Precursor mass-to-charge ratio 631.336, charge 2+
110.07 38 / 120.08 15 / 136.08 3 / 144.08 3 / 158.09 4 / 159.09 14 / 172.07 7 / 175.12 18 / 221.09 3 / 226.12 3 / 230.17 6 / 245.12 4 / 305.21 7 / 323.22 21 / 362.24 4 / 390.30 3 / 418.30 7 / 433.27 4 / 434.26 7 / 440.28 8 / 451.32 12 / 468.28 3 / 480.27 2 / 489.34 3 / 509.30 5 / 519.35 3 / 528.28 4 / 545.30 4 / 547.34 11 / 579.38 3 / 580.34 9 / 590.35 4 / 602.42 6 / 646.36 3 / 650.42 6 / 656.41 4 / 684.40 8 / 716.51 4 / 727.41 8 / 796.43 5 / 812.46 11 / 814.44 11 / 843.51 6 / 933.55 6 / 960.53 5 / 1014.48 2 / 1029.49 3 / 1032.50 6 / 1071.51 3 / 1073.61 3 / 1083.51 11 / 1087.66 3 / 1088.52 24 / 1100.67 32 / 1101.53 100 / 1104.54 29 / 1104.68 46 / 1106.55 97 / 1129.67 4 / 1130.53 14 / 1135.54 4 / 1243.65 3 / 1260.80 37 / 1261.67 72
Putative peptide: (tmtpro)-GAFFSWSR, 90%
Share of listed intensity explained: 21% | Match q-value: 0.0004 | Taxon: Rattus norvegicus
Ion assignments:
1261.67: precursor+
175.12: y1+
120.08: immonium F
159.09: immonium W
814.44: b5+
580.34: b3+
727.41: b4+
305.21: whole tag
796.43: b5-H2O+
245.12: y2-NH3+
158.09: y1-NH3+
362.24: b1+
433.27: b2+

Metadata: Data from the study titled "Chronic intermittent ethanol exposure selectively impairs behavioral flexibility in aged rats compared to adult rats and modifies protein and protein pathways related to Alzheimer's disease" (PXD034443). Sampled organism(s): Rattus norvegicus. Digestion was done with trypsin. The measurements were made on Q Exactive HF.